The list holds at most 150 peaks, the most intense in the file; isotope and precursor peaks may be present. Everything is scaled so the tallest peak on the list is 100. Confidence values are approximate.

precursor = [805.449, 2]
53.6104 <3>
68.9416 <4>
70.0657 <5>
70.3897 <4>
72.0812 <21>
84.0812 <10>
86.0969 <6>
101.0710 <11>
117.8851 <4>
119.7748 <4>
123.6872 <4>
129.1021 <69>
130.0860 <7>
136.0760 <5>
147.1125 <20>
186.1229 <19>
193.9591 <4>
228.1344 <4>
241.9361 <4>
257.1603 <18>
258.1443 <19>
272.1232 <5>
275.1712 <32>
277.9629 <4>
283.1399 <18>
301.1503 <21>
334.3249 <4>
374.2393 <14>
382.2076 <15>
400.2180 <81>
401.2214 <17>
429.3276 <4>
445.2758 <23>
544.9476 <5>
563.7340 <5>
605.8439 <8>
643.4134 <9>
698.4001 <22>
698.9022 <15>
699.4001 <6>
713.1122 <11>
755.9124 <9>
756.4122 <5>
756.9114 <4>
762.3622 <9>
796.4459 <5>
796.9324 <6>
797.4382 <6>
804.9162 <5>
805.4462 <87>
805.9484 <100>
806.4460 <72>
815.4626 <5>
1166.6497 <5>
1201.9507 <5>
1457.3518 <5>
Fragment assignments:
m/z 70.0657: Imm-P
m/z 72.0812: Imm-V
m/z 84.0812: Imm-K-NH3
m/z 86.0969: Imm-L/I
m/z 101.0710: Imm-Q
m/z 129.1021: y1-H2O
m/z 130.0860: y1-NH3
m/z 147.1125: y1
m/z 186.1229: int GK
m/z 228.1344: int VQ
m/z 257.1603: y2-H2O
m/z 258.1443: y2-NH3
m/z 272.1232: b3
m/z 275.1712: y2
m/z 283.1399: int PGQ
m/z 301.1503: int DGK
m/z 374.2393: y3
m/z 382.2076: b4-H2O
m/z 400.2180: b4
m/z 401.2214: b4 13C
m/z 445.2758: y4
m/z 605.8439: y12^2+
m/z 643.4134: y6
m/z 698.4001: y14^2+
m/z 698.9022: y14^2+ 13C
m/z 699.4001: y14^2+ 13C2
m/z 755.9124: y15^2+
m/z 756.4122: y15^2+ 13C
m/z 756.9114: y15^2+ 13C2
m/z 796.4459: parent-H2O^2+
m/z 796.9324: parent-NH3^2+
m/z 797.4382: parent-NH3^2+ 13C
m/z 805.4462: parent^2+
m/z 805.9484: parent^2+ 13C
m/z 806.4460: parent^2+ 13C2
m/z 815.4626: y8
Peptide call: VDGKPGQLGDVVAVQK
Match probability: 99%
Modified residues: none
Chemical formula: C70H120N20O23
Explained intensity: 89%
Bonds covered: 10 of 15
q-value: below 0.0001
Neutral mass: 1608.883 Da
Stretches of unproven order: P5-L8, G9-D10

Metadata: The sample comes from Cryptococcus neoformans VNI. Experimental condition: strain: clinical isolate 2807 (VNI); material: cytoplasmic protein extract of yeast cells; medium: minimal medium. The proteins underwent trypsin digestion. Instrument for these spectra: Q Exactive HF.